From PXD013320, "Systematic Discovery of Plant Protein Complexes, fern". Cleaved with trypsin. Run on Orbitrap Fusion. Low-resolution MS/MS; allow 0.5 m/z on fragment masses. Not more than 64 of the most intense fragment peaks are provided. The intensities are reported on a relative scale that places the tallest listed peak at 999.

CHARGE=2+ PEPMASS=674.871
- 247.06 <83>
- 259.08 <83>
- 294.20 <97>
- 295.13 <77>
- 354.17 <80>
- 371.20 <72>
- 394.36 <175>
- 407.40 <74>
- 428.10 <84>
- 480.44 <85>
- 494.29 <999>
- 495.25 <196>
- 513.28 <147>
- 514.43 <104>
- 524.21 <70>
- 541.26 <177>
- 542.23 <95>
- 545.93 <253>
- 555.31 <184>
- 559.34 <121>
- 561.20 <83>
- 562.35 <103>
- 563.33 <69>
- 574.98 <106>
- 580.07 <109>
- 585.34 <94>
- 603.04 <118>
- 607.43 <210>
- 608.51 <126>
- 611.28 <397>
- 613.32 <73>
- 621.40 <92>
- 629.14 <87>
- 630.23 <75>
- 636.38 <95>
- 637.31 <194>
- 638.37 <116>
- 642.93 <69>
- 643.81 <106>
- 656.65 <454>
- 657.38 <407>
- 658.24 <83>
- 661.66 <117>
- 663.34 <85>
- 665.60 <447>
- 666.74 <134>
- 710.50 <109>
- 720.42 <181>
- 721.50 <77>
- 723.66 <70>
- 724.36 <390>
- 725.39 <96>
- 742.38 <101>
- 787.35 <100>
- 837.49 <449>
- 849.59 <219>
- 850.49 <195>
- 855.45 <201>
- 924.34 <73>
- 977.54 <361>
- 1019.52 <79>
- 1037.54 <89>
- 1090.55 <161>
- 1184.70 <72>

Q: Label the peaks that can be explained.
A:
  294.20 y2 +FK
  407.40 y3 +I
  494.29 y4 +S
  607.43 y5 +I
  720.42 y6 +L
  849.59 y7 +E
  977.54 y8 +Q
  1090.55 y9 +I
  545.93 y9^2
  259.08 b2 +EE
  629.14 b5 +IQE
  742.38 b6 +L
  855.45 b7 +I
  354.17 b3-H2O
  611.28 b5-H2O
  724.36 b6-H2O
  837.49 b7-H2O
  924.34 b8-H2O
  1037.54 b9-H2O
  1184.70 b10-H2O
  665.60 precursor-H2O^2
  495.25 y4 13C
  721.50 y6 13C
  725.39 b6-H2O 13C

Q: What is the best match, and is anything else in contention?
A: EEIQELISIFK
Probability correct: 0.99

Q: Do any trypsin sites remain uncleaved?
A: The peptide contains none.

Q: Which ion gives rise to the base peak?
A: mz=494.29; ion=y4; description=the last 4 residues (SIFK), charge 1+

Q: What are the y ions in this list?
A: y2, y3, y4, y5, y6, y7, y8 and y9.

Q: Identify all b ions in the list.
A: b2, b5, b6 and b7.